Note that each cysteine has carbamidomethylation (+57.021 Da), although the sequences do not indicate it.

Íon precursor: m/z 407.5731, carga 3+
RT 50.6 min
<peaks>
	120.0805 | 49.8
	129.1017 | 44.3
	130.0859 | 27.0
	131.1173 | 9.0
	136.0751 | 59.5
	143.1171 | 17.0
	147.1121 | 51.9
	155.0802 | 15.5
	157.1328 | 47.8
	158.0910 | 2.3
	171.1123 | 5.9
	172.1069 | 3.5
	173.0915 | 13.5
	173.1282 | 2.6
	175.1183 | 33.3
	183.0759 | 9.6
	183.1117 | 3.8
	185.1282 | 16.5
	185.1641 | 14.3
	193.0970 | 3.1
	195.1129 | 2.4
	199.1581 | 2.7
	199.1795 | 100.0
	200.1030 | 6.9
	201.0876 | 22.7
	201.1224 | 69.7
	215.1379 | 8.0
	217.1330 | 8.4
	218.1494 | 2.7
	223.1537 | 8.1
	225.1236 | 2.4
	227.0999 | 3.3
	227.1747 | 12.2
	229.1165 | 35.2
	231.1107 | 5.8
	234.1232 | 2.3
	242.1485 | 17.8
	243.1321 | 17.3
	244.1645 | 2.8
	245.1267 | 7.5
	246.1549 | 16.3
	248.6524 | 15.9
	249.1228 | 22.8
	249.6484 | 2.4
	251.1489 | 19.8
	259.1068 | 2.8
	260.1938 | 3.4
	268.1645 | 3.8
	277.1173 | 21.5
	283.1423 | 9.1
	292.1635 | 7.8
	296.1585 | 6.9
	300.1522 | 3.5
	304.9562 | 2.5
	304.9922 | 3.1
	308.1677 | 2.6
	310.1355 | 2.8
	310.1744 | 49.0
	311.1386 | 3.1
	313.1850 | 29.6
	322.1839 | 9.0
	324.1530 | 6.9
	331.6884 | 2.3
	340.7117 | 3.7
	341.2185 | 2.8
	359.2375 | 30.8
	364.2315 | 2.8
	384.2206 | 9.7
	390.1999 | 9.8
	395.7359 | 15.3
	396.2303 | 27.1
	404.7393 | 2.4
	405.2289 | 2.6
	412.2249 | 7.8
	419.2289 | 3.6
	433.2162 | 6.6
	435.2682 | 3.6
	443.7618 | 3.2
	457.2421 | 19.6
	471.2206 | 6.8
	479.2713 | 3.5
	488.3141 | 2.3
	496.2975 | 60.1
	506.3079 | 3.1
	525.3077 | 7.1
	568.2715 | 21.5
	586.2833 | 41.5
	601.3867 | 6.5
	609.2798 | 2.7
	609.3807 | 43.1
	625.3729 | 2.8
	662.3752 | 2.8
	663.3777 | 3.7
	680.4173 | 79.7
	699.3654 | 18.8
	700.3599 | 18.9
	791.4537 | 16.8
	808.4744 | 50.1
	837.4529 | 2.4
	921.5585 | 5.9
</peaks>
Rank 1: VEALQAIHLAR (99%)
Mods: none
Elemental formula: C54H93N17O15
Calculated monoisotopic mass: 1219.7037 Da
Precursor mass error: -5.1 ppm
Intensity explained: 35%
Labelled peaks: 158.0910 y1-17; 175.1183 y1; 201.1224 a2; 229.1165 b2; 246.1549 y2; 248.6524 y4^2; 300.1522 b3; 313.1850 internal ALQ; 322.1839 internal AIH; 340.7117 y6^2; 359.2375 y3; 364.2315 internal IHL; 384.2206 internal ALQA; 396.2303 y7-17^2; 404.7393 y7^2; 435.2682 internal AIHL; 479.2713 y4-17; 496.2975 y4; 609.3807 y5; 680.4173 y6; 791.4537 y7-17; 808.4744 y7; 921.5585 y8

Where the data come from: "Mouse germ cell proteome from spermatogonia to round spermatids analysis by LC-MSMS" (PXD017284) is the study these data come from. This sample is of Mus musculus origin. The sample: material: male germ cells; fraction: fraction 4. Protease for the digest: trypsin. Acquired on Q Exactive HF with HCD.